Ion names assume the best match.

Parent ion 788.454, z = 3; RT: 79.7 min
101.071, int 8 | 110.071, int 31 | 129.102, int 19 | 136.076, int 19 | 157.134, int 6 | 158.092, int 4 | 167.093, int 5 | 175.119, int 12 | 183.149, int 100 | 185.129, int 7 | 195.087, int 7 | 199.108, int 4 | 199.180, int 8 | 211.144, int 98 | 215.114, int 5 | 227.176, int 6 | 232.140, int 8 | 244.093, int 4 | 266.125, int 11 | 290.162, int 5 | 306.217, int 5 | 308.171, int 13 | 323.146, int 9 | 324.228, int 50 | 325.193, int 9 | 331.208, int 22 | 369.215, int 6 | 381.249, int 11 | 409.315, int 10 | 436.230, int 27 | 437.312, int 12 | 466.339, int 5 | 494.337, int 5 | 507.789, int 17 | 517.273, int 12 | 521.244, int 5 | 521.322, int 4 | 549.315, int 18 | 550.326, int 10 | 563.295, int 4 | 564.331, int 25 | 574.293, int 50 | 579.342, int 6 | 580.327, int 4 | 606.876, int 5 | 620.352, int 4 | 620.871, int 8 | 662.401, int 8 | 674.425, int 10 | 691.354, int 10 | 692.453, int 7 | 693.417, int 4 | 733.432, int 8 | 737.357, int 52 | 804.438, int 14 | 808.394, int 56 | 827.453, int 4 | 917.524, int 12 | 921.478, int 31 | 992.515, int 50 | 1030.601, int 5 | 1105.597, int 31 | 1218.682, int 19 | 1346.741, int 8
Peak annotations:
183.15	a2
211.14	b2
808.39	y8
737.36	y7
574.29	y6
992.52	y10
324.23	b3
1105.60	y11
110.07	immonium H
921.48	y9
436.23	LGHQ internal
331.21	y3
136.08	immonium Y
1218.68	y12
308.17	LGH internal
175.12	y1
437.31	b4
517.27	y5
381.25	PILG internal
266.13	HQ internal
409.32	a4
323.15	GHQ internal
1346.74	y13
620.87	b12-H2O 2+
199.18	IL-CO internal
232.14	y2
101.07	immonium Q
185.13	IA internal
195.09	GH internal
227.18	IL internal
157.13	IA-CO internal
494.34	b5
306.22	b3-H2O
466.34	a5
167.09	GH-CO internal
215.11	y2-NH3
158.09	y1-NH3
244.09	GGE internal
827.45	y16 2+
First choice: LPILGICLGHQLIALAYGGEVGR - very likely
PTMs: none
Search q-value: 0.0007
Protein's organism: Methanocaldococcus jannaschii
Precursor neutral mass: 2362.340 Da

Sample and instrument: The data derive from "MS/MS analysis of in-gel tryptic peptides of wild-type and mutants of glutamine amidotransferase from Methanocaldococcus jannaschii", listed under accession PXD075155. Organism: Methanocaldococcus jannaschii. Sample details: material: purified recombinant glutamine amidotransferase, in-gel tryptic peptides; genotype: D110N substitution. Enzymatic digestion was performed using trypsin. Acquisition instrument: Q Exactive HF.